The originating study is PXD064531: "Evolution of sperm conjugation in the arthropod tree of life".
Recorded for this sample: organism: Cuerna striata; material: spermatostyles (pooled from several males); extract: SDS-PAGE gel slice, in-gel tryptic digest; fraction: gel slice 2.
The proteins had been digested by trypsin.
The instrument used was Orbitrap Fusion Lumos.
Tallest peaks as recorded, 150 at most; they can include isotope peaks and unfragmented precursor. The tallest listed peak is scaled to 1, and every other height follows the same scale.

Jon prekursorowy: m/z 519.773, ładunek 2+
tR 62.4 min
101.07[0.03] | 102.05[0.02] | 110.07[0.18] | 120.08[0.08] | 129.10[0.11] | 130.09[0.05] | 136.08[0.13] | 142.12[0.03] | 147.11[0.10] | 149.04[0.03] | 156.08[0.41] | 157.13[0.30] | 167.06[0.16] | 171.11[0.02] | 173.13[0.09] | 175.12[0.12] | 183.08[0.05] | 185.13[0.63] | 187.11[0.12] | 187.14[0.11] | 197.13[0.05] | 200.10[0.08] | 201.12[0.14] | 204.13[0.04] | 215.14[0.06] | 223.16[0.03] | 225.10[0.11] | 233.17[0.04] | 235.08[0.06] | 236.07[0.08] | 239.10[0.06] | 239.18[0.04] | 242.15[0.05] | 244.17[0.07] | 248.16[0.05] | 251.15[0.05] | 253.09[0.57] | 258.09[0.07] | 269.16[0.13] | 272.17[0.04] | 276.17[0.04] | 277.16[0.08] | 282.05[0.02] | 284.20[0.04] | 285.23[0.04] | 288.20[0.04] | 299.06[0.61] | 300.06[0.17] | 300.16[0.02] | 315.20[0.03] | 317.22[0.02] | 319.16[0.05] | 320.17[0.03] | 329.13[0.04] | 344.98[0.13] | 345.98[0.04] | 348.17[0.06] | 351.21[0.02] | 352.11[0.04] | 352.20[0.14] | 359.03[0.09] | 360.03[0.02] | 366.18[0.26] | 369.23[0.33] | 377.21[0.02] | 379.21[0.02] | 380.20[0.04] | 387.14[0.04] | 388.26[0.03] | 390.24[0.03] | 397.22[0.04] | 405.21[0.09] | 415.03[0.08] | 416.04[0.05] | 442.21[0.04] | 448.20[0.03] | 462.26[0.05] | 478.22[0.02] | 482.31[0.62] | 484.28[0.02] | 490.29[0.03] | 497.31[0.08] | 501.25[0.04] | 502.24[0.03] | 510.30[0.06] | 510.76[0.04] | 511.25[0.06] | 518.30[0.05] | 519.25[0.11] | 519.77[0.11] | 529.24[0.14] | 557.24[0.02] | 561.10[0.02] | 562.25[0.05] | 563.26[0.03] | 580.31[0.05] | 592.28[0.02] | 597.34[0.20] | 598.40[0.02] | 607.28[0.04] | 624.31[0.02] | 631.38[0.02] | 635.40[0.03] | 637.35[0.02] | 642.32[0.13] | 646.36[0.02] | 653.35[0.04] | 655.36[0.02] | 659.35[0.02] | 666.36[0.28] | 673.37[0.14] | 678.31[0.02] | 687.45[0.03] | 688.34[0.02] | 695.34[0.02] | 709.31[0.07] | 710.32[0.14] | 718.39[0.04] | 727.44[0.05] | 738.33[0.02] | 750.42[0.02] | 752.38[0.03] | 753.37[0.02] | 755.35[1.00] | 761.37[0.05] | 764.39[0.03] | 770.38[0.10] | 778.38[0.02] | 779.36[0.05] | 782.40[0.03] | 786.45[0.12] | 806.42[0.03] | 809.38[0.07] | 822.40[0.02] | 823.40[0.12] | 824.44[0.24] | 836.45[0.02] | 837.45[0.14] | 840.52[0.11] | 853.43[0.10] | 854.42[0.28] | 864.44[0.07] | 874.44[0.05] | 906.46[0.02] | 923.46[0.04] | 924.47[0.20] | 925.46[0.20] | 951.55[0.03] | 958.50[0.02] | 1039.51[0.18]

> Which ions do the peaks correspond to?
imm. H (110.07), imm. Y (136.08), y1 (156.08), a2 (225.10), b2-H2O (235.08), y2-H2O (251.15), b2 (253.09), y2 (269.16), b3-H2O (348.17), b3 (366.18), y3-H2O (379.21), y3-NH3 (380.20), LYL internal (390.24), y3 (397.22), YLQ internal (405.21), y7++ (462.26), a4 (501.25), y4 (510.30), LYLQ internal (518.30), precursor++ (519.77), b4 (529.24), b5-H2O (624.31), b5 (642.32), y5 (673.37), b6-H2O (752.38), b6 (770.38), y6 (786.45)

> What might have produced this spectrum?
{"DHLYLQLH": "99%"}

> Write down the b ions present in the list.
b2, b3, b4, b5 and b6.